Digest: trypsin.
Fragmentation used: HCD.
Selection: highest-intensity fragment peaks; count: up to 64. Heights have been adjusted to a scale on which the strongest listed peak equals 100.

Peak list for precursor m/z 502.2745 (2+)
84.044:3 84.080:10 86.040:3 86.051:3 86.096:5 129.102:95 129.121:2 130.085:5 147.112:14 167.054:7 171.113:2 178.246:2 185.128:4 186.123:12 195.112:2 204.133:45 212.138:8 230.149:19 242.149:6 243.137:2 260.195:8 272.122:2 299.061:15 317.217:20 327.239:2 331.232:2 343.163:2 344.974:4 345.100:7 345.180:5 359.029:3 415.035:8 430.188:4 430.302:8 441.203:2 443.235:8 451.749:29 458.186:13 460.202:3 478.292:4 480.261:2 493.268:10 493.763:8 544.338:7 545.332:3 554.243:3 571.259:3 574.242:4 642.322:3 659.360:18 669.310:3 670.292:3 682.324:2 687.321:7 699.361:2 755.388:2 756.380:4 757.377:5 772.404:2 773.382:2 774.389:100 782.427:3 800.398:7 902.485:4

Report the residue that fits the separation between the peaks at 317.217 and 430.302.
A residue mass of 113.084, that of leucine or isoleucine (L/I), matches the observed gap of 113.085.

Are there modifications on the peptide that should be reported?
No, nothing to report.

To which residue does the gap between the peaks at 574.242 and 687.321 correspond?
The separation is 113.079, consistent with leucine or isoleucine (L/I) at residue mass 113.084.

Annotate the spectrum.
* 147.112 = y1
* 204.133 = y2
* 317.217 = y3
* 430.302 = y4
* 545.332 = y5
* 902.485 = y8
* 451.749 = y8^2+
* 574.242 = b5
* 687.321 = b6
* 129.102 = y1-H2O
* 130.085 = y1-NH3
* 186.123 = y2-H2O
* 443.235 = y8-NH3^2+
* 441.203 = b4-H2O
* 669.310 = b6-H2O
* 670.292 = b6-NH3
* 493.268 = p-H2O^2+
* 493.763 = p-NH3^2+
* 84.044 = imm(Q-NH3)
* 84.080 = imm(K-NH3)
* 86.096 = imm(L/I)

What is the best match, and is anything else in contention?
TQQTDLLGK - confident, 99%

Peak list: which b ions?
b5 and b6.